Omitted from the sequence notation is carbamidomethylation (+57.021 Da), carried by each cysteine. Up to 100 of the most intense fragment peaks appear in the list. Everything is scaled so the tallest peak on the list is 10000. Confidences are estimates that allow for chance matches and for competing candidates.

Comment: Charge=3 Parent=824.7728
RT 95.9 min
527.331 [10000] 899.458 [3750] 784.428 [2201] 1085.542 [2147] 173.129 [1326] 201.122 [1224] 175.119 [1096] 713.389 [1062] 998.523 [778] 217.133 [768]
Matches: {"KKPFETLSLDDLSVDAADPLAAR": "90%"}
Precursor error: +2.3 ppm
Cleavages seen: 7 of 22
Residues the ladder does not order: K1-L12, A17-D18, P19-A22
Explained peaks: internal LS-CO 173.129 | y1 175.119 | internal LS 201.122 | y5 527.331 | y7 713.389 | y8 784.428 | y9 899.458 | y10 998.523 | y11 1085.542

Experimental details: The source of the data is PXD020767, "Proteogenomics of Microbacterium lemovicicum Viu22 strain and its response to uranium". Derived from Microbacterium sp. LEw-1055. Sample details: strain: Viu22. Proteins were cut into peptides with trypsin. Analysis was carried out on Q Exactive HF.